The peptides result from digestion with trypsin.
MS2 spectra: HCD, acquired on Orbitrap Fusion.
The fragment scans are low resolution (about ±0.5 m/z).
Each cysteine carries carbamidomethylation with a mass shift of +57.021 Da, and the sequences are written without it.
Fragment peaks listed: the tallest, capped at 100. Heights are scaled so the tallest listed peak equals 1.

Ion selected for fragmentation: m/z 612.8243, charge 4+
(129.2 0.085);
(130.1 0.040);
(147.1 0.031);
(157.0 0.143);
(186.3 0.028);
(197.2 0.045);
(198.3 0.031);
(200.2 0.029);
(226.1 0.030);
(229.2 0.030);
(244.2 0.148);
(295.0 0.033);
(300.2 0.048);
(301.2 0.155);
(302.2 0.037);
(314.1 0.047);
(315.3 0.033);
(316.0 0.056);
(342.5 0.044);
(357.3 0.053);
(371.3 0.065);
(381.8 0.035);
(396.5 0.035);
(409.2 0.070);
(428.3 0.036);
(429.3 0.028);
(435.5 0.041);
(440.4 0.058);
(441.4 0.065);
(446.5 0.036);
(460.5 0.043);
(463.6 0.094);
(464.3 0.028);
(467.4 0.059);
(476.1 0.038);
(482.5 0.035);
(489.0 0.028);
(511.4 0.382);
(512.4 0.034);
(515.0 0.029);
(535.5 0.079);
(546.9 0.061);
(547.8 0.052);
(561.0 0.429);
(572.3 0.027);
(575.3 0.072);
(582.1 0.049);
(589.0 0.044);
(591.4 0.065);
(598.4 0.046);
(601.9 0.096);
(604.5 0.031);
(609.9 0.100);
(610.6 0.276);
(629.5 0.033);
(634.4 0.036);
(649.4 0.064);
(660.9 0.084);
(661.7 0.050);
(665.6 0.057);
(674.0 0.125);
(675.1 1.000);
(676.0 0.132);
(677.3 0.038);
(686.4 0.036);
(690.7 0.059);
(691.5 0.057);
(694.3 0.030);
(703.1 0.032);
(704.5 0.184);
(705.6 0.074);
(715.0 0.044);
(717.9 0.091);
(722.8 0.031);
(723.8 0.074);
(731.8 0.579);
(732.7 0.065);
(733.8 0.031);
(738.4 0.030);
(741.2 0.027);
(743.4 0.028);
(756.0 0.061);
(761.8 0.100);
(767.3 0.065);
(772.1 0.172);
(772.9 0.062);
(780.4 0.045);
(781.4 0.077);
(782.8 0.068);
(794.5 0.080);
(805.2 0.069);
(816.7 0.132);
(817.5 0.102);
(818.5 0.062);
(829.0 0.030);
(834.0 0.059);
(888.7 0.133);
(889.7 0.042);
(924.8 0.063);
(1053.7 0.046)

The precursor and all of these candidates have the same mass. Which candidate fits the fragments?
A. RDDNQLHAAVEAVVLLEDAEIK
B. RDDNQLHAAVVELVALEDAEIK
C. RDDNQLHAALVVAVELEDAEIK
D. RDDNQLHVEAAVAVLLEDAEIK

B
Matched b and y ions stand at 18 for A, 21 for B, 15 for C and 15 for D.

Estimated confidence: confident
Peak labels: 129.2: a1 or y1-H2O; 244.2: a2; 460.5: y4; 511.4: b9^2; 561.0: b10^2; 610.6: b11^2; 629.5: b5; 675.1: b12^2; 704.5: y6; 705.6: y6 iso1; 731.8: b13^2; 772.1: b14-H2O^2; 816.7: b15^2; 888.7: y8; 889.7: y8 iso1